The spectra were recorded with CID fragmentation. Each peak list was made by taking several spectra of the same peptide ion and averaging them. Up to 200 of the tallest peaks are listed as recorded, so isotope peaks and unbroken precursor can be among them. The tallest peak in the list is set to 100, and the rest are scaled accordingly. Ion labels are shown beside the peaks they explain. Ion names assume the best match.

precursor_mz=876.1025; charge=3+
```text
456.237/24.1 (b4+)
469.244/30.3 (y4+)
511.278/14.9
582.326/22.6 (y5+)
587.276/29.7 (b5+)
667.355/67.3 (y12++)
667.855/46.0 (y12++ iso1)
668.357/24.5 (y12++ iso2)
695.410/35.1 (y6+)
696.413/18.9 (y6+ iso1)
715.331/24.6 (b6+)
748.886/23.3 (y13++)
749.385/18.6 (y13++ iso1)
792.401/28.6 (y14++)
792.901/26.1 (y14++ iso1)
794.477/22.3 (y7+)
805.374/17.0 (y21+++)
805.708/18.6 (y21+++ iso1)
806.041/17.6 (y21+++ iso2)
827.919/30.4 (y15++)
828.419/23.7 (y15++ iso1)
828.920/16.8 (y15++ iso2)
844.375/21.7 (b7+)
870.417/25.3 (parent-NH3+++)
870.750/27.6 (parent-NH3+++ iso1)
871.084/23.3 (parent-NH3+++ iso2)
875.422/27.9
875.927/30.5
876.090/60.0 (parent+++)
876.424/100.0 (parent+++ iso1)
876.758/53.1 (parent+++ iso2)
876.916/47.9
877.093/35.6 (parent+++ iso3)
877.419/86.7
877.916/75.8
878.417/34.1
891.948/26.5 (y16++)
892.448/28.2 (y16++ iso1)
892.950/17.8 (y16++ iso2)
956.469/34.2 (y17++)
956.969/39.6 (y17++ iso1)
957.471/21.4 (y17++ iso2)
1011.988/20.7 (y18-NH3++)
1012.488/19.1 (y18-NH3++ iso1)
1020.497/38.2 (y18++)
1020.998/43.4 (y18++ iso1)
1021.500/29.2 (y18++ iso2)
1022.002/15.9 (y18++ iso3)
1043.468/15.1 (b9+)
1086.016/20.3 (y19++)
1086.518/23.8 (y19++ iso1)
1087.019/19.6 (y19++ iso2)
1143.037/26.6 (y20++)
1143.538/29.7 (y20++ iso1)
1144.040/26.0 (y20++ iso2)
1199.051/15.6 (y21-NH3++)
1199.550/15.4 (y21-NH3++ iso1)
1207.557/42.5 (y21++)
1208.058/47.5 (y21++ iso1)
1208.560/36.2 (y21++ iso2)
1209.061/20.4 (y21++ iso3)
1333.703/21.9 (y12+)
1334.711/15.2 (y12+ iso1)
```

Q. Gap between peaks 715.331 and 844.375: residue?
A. The spacing comes out at 129.044. That corresponds to glutamate (E), residue mass 129.043.

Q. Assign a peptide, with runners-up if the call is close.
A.
- VIENMQEQASYPADQQVLIHQGK | 0.99